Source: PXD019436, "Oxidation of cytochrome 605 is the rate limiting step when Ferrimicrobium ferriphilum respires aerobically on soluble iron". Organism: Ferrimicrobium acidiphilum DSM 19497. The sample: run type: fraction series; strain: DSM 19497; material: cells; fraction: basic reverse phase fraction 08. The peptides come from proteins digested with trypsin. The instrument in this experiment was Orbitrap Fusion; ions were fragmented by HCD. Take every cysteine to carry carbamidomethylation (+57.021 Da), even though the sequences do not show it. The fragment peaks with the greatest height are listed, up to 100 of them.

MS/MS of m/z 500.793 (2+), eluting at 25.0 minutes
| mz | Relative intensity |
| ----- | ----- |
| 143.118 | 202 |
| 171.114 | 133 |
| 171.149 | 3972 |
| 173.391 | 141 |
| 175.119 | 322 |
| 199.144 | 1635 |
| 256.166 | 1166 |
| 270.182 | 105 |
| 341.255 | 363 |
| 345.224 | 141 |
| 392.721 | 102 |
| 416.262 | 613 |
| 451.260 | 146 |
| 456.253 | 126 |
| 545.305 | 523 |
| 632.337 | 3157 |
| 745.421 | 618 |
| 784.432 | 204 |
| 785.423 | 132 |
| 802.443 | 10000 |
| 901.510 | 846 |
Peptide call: VVGLSEAAVR, confident, 99%
Elemental formula: C43H77N13O14
Organism: Ferrimicrobium acidiphilum
Observed mass: 999.571 Da
Order not fixed by the main ion series: A8-V9
Assigned peaks: 802.443 -> y8; 171.149 -> a2; 632.337 -> y6; 199.144 -> b2; 256.166 -> b3; 901.510 -> y9; 745.421 -> y7; 416.262 -> y4; 545.305 -> y5; 175.119 -> y1; 784.432 -> y8-H2O; 143.118 -> internal GL-CO; 451.260 -> y9++; 345.224 -> y3; 171.114 -> internal GL; 785.423 -> y8-NH3; 270.182 -> internal VGL; 392.721 -> y8-H2O++